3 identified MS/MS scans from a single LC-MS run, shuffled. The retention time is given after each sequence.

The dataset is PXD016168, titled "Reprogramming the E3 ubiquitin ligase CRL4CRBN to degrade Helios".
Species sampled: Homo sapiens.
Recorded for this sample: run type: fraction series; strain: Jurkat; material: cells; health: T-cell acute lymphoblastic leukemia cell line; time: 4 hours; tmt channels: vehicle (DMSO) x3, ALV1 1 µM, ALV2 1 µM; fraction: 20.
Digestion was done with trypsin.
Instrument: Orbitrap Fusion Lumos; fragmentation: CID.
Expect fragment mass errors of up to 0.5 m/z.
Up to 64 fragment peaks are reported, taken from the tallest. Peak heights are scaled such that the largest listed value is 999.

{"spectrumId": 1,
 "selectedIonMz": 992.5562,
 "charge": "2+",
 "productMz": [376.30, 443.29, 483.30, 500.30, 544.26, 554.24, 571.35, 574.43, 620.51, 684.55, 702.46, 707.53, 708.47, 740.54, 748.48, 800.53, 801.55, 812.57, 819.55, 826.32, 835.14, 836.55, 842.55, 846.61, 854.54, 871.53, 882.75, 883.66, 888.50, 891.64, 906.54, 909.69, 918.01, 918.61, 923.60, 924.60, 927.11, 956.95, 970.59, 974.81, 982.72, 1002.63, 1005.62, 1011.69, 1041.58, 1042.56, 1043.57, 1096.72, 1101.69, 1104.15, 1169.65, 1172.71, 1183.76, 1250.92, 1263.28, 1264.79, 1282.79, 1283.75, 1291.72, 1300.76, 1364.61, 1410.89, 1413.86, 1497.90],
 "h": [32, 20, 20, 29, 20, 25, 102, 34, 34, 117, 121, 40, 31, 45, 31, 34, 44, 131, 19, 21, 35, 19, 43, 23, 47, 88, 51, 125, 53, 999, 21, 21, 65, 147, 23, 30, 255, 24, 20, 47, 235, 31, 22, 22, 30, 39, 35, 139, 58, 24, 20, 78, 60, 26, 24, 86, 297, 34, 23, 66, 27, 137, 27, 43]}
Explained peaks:
574.43	y_6
702.46	y_7 +Q
801.55	y_8 +V
888.50	y_9 +S
1002.63	y_10 +N
1101.69	y_11 +V
1172.71	y_12 +A
1300.76	y_13 +Q
1413.86	y_14 +L
500.30	b_3 +[+229.1629]-AQA
571.35	b_4 +A
684.55	b_5 +L
812.57	b_6 +Q
883.66	b_7 +A
982.72	b_8 +V
1096.72	b_9 +N
1183.76	b_10 +S
1282.79	b_11 +V
1410.89	b_12 +Q
1497.90	b_13 +S
871.53	y_9-NH3
483.30	b_3-NH3
1264.79	b_11-H2O
Sequences that fit:
1. [+229.1629]-AQAALQAVNSVQSGNLAL (99%)
Eluted at 187.0 min

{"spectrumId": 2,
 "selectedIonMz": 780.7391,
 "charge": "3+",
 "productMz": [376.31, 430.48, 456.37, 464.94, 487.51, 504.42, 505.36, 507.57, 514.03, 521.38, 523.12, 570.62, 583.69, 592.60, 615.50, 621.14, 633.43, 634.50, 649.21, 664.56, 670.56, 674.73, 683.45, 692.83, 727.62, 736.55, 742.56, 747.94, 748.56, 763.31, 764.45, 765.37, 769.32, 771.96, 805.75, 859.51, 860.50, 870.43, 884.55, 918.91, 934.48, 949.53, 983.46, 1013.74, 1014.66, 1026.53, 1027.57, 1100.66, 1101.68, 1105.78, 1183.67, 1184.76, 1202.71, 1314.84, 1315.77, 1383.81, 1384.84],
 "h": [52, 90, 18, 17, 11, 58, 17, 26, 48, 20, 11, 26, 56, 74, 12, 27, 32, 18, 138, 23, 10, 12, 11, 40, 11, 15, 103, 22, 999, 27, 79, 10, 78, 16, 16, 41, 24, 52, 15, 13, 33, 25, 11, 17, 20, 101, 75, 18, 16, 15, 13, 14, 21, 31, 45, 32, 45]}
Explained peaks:
376.31	y_1 +K[+229.1629]
504.42	y_2 +Q
633.43	y_3 +E
859.51	y_5 +PE
430.48	y_5++
1026.53	y_6 +S[+79.9663]
514.03	y_6++
621.14	y_8++ +TL
664.56	y_9++ +S
1100.66	b_8
1314.84	b_10 +TL
521.38	y_7-H3PO4++
649.21	b_10-H2O++
1383.81	b_11-H3PO4
748.56	p-H3PO4+++
505.36	y_2 isotope
860.50	y_5 isotope
1027.57	y_6 isotope
1101.68	b_8 isotope
Sequences that fit:
1. [+229.1629]-LLVDVDESTLS[+79.9663]PEEQK[+229.1629] (98%)
Eluted at 171.1 min

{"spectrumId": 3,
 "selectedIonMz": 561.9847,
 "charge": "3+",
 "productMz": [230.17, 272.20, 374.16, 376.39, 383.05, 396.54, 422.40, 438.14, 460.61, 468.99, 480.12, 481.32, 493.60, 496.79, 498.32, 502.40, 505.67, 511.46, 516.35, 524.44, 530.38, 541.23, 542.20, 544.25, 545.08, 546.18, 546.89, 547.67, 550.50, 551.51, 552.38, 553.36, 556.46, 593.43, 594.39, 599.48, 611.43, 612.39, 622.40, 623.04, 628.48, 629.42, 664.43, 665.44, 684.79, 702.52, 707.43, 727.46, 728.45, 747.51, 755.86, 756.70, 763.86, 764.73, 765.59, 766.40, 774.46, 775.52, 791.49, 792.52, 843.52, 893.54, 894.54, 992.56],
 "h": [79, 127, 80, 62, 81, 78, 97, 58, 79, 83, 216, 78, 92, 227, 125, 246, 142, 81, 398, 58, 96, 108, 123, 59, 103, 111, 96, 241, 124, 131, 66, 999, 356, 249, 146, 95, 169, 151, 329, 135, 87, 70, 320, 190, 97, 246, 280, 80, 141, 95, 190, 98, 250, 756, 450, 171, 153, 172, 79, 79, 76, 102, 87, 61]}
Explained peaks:
272.20	y_2 +PR
541.23	y_4 +LR
628.48	y_5 +S
791.49	y_6 +Y
460.61	y_7++ +Q
684.79	y_11++
480.12	b_2 +[+229.1629]-SY
593.43	b_3 +I
664.43	b_4 +A
893.54	b_6 +TQ
755.86	b_11++
524.44	y_4-NH3
611.43	y_5-NH3
747.51	b_5-H2O
556.46	p-H2O+++
481.32	b_2 isotope
Sequences that fit:
1. [+229.1629]-SYIATQYSLRPR (99%)
Eluted at 64.3 min